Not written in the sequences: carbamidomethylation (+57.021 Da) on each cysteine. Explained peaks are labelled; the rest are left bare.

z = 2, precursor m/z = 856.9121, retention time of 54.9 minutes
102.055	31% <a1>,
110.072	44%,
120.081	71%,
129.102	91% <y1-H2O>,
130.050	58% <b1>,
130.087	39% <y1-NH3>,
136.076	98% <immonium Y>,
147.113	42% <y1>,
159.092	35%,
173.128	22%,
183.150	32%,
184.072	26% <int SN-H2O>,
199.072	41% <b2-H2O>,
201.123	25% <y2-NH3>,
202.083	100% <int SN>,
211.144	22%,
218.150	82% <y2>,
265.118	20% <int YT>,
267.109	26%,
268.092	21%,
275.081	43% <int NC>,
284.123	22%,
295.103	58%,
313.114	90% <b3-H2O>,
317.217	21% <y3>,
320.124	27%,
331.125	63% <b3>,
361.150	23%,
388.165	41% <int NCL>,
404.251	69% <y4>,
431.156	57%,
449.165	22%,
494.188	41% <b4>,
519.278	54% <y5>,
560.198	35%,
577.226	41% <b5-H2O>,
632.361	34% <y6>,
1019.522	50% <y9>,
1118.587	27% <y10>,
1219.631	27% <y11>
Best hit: [+42.0106]-SSNYTVNCLLDSVAK, 99%
PTMs: acetylation on the N-terminus
Molecular formula: C72H117N19O27S
Precursor error: +0.6 ppm
Intensity explained: 71%
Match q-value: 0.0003
Precursor neutral mass: 1711.810 Da
Order taken from the database: S2-N3, N7-L9

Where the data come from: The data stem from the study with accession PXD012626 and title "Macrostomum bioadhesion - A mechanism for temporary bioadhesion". The sample was taken from Macrostomum lignano. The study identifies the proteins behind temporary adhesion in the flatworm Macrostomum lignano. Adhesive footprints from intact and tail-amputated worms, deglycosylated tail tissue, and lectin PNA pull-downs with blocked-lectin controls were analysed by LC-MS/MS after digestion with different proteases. Sample details: strain: DV1. The digestion used trypsin. These are HCD spectra acquired on Q Exactive.